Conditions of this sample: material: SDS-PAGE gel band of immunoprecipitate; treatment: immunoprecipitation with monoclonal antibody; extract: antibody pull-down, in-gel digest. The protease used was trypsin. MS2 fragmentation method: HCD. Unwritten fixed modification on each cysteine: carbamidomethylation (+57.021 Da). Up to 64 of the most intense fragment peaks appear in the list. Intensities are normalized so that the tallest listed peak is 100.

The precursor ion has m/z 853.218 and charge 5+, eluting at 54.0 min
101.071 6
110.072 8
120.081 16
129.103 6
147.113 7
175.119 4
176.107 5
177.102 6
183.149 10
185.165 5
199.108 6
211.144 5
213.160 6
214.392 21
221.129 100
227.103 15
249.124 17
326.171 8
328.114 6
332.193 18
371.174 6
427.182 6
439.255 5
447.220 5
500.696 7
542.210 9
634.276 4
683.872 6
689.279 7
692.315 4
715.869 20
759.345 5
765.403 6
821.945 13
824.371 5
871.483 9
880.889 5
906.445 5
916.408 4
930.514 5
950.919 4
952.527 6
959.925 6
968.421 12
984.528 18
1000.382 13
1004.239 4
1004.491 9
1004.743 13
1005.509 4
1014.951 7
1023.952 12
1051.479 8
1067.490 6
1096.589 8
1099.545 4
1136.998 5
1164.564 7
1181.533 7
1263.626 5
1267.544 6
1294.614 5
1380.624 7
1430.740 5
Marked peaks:
ion	m/z
y(1) +K	147.113
y(3) +GQ	332.193
y(4) +D	447.220
y(12)	1430.740
y(12)++	715.869
y(13)++ +V	765.403
y(14)++ +L	821.945
y(15)++ +V	871.483
y(17)++ +PE	984.528
b(2) +TF	249.124
y(1)-H2O	129.103
y(12)-CH4SO++	683.872
y(17)-CH4SO++	952.527
a(2)	221.129
int(PL-CO)	183.149
int(VI-CO)	185.165
int(PE-CO)	199.108
int(PL)	211.144
int(VI)	213.160
int(PE)	227.103
int(PEV)	326.171
int(PLC)	371.174
int(PEVL)	439.255
imm. Q	101.071
imm. H	110.072
imm. F	120.081
Top hit: TFPLCFDDHDPAVIHENASQPEVLVPIRLDM(ox)EIDGQK
Chance of being right: 90%
Alternative assignments: nothing close
Mods: oxidation on M31; Formula: C187H289N49O61S2; Theoretical neutral mass: 4261.0460 Da; Share of listed intensity explained: 56%; Backbone bonds with an ion: 9 of 36; Protein: SWI/SNF-related matrix-associated actin-dependent regulator of chromatin subfamily B member 1 (SMARCB1, Q12824); Position in protein: 163-199; Protein's organism: Homo sapiens; Neutral mass: 4261.054 Da; Residues the ladder does not order: T1-F2, P3-Q20, P21-E22, P26-I33, G35-Q36